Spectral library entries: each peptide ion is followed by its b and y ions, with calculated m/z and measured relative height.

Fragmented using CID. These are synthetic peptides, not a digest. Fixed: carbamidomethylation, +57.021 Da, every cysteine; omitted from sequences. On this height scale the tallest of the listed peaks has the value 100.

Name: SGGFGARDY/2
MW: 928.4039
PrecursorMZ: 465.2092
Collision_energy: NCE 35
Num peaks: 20
145.061 5 b2+
182.081 15 y1+
202.082 9 b3+
262.627 1 y4++
297.108 12 y2+
349.151 23 b4+
364.672 8 y6++
374.672 13 b8++
393.182 16 y7++
406.172 5 b5+
421.693 4 y8++
453.209 16 y3+
477.209 3 b6+
524.246 14 y4+
581.268 100 y5+
633.310 7 b7+
728.336 12 y6+
748.337 22 b8+
785.358 13 y7+
842.379 2 y8+

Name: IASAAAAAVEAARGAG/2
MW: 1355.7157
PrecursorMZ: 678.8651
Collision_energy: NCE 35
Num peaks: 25
204.098 1 y3+
343.198 1 b4+
360.199 12 y4+
414.235 2 b5+
431.236 7 y5+
485.272 4 b6+
502.273 9 y6+
556.309 7 b7+
577.320 56 b13++
605.831 83 b14++
622.323 16 y15++
627.346 13 b8+
631.316 14 y7+
641.349 100 b15++
726.414 7 b9+
730.384 10 y8+
801.421 10 y9+
855.457 7 b10+
872.458 7 y10+
926.494 8 b11+
943.496 4 y11+
997.531 13 b12+
1014.533 2 y12+
1153.632 15 b13+
1210.654 2 b14+

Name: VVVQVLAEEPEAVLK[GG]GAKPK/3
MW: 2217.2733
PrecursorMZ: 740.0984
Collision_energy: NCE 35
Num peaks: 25
244.166 1 y2+
298.213 3 b3+
426.271 10 b4+
428.274 2 y7++
513.327 1 y9++
525.340 15 b5+
626.375 12 y11++
638.424 13 b6+
690.896 18 y12++
709.461 12 b7+
755.417 34 y13++
790.936 100 y14++
838.503 9 b8+
847.478 77 y15++
855.541 2 y7+
888.499 1 b16++
897.012 30 y16++
954.609 1 y8+
961.041 17 y17++
967.546 3 b9+
988.065 2 b18++
1010.576 14 y18++
1025.647 1 y9+
1060.110 2 y19++
1251.742 1 y11+

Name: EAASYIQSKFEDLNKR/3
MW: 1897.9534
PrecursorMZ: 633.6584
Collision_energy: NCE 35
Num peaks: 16
417.257 9 y3+
461.243 7 y7++
525.291 4 y8++
530.341 17 y4+
632.836 4 y10++
635.304 72 b6+
645.368 20 y5+
763.362 7 b7+
770.910 39 y12++
774.410 15 y6+
814.426 80 y13++
850.394 100 b8+
885.463 2 y15++
921.479 17 y7+
1049.574 2 y8+
1136.606 2 y9+

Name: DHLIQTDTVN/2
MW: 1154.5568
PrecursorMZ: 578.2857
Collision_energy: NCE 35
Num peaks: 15
232.129 5 y2+
333.177 4 y3+
366.177 4 b3+
448.204 11 y4+
462.725 12 b8++
479.261 18 b4+
512.259 46 b9++
520.772 14 y9++
549.251 30 y5+
607.320 20 b5+
677.310 12 y6+
708.367 11 b6+
823.394 14 b7+
924.442 21 b8+
1023.511 100 b9+

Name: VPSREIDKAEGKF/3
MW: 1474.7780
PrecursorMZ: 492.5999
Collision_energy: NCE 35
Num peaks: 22
166.086 13 y1+
276.145 63 y5++
294.181 28 y2+
340.192 13 y6++
351.203 7 y3+
397.706 4 y7++
399.211 7 b7++
440.262 4 b4+
454.248 28 y8++
463.259 15 b8++
480.245 11 y4+
551.282 15 y5+
563.299 17 b10++
569.304 7 b5+
591.809 6 b11++
596.820 2 y10++
640.336 28 y11++
655.857 100 b12++
679.377 9 y6+
682.388 4 b6+
688.862 100 y12++
797.415 15 b7+

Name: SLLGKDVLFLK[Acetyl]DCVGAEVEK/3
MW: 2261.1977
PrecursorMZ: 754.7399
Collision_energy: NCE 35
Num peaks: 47
276.155 10 y2+
314.207 3 b3+
357.213 3 b7++
366.200 1 y7++
371.229 2 b4+
375.224 16 y3+
413.755 3 b8++
446.216 6 y8++
487.289 7 b9++
499.324 7 b5+
503.729 9 y9++
504.266 27 y4+
543.832 12 b10++
575.304 26 y5+
588.782 10 y10++
614.351 9 b6+
628.884 35 b11++
632.325 100 y6+
645.324 44 y11++
686.398 21 b12++
713.419 10 b7+
718.858 51 y12++
731.393 29 y7+
766.413 6 b13++
775.400 9 y13++
815.947 59 b14++
824.934 2 y14++
826.503 31 b8+
844.458 24 b15++
879.977 16 b16++
882.448 4 y15++
891.424 26 y8+
944.498 51 b17++
946.495 2 y16++
973.572 37 b9+
975.006 25 y17++
994.032 19 b18++
1006.451 73 y9+
1031.548 26 y18++
1058.553 82 b19++
1086.656 18 b10+
1088.090 12 y19++
1176.557 21 y10+
1256.761 6 b11+
1289.641 4 y11+
1371.788 3 b12+
1436.709 2 y12+

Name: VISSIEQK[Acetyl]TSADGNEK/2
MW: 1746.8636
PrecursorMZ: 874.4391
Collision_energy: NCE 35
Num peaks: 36
276.155 3 y2+
300.192 2 b3+
387.224 4 b4+
390.198 4 y3+
411.185 2 y8++
447.220 31 y4+
464.261 3 b8++
500.308 10 b5+
560.267 1 y10++
562.247 46 y5+
624.789 2 y11++
629.350 11 b6+
633.284 35 y6+
679.844 1 b13++
681.331 4 y12++
720.316 86 y7+
724.847 9 y13++
757.409 15 b7+
768.363 59 y14++
801.386 2 b15++
821.364 100 y8+
824.905 3 y15++
927.515 38 b8+
991.469 47 y9+
1028.562 29 b9+
1115.594 9 b10+
1119.528 42 y10+
1186.631 15 b11+
1248.570 78 y11+
1301.658 21 b12+
1358.680 5 b13+
1361.654 9 y12+
1448.686 8 y13+
1472.723 7 b14+
1535.718 12 y14+
1601.765 8 b15+

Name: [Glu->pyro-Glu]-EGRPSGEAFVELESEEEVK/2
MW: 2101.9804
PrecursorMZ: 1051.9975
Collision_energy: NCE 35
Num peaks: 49
325.162 4 b3+
375.224 7 y3+
422.215 3 b4+
457.212 7 b9++
504.266 14 y4+
506.746 9 b10++
509.247 6 b5+
546.259 3 y9++
566.268 4 b6+
571.267 6 b11++
595.793 10 y10++
627.809 6 b12++
633.309 8 y5+
669.327 4 y11++
692.331 9 b13++
695.311 26 b7+
704.846 4 y12++
720.341 36 y6+
735.847 6 b14++
766.348 22 b8+
769.367 2 y13++
797.878 9 y14++
800.368 8 b15++
841.394 10 y15++
849.384 18 y7+
864.889 7 b16++
889.920 4 y16++
913.416 43 b9+
929.411 8 b17++
962.468 32 y8+
967.971 11 y17++
978.945 22 b18++
996.481 9 y18++
1012.485 100 b10+
1091.510 17 y9+
1141.527 92 b11+
1190.579 17 y10+
1254.611 46 b12+
1337.647 11 y11+
1383.654 85 b13+
1408.684 19 y12+
1470.686 13 b14+
1537.727 3 y13+
1594.748 3 y14+
1599.729 35 b15+
1728.771 16 b16+
1778.833 9 y16+
1857.814 41 b17+
1956.882 23 b18+

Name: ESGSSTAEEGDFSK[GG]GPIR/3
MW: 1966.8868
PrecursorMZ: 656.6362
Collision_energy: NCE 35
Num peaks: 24
217.082 1 b2+
342.711 38 y5++
385.256 11 y3+
386.227 16 y6++
442.277 37 y4+
448.167 1 b5+
459.761 23 y7++
517.275 7 y8++
545.786 32 y9++
549.215 1 b6+
610.307 30 y10++
620.252 1 b7+
674.828 52 y11++
684.415 3 y5+
710.347 73 y12++
749.295 1 b8+
760.871 100 y13++
763.816 1 b14++
771.447 3 y6+
804.387 57 y14++
847.903 9 y15++
876.413 18 y16++
918.516 3 y7+
919.929 2 y17++